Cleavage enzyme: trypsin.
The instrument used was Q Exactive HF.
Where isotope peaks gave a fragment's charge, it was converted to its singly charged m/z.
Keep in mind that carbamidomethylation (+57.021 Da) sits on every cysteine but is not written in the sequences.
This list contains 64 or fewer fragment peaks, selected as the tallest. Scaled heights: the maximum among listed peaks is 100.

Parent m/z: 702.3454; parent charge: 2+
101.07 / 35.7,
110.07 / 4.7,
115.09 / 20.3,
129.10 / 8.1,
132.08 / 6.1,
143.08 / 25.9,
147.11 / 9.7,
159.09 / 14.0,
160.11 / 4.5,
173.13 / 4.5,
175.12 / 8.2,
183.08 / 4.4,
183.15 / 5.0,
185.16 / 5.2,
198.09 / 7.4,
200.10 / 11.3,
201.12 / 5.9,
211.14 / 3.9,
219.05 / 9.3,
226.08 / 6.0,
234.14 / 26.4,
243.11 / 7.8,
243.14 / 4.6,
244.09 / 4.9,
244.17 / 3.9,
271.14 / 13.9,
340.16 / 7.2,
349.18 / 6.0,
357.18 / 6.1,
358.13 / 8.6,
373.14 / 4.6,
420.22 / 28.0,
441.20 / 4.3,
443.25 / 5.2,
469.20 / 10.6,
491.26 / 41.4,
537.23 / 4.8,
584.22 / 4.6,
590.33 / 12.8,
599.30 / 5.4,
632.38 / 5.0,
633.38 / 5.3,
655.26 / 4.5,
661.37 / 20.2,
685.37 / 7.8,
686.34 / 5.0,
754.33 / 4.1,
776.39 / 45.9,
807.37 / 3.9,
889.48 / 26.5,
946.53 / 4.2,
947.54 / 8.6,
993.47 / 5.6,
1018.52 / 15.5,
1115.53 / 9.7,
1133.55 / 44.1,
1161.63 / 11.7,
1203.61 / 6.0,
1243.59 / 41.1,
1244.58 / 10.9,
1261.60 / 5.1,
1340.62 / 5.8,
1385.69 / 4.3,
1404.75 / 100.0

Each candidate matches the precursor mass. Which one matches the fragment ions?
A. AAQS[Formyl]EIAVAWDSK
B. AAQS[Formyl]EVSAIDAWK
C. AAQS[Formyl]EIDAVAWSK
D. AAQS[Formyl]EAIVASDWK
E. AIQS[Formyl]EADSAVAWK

C, i.e. AAQS[Formyl]EIDAVAWSK. Matched fragment ions of the b and y series: 9 for A, 7 for B, 13 for C, 7 for D and 3 for E.

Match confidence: 0.90
Peak annotations: immonium Q = 101.07, a2 = 115.09, y1-H2O = 129.10, b2 = 143.08, y1 = 147.11, immonium W = 159.09, int AQ = 200.10, int QS[Formyl]-H2O = 226.08, y2 = 234.14, int QS[Formyl] = 244.09, b3 = 271.14, int DAVA = 357.18, int QS[Formyl]E = 373.14, y3 = 420.22, y4 = 491.26, y5 = 590.33, y6 = 661.37, y7 = 776.39, y8 = 889.48, y9 = 1018.52, y10-H2O = 1115.53, y10 = 1133.55, y11-H2O = 1243.59, y11-NH3 = 1244.58, y11 = 1261.60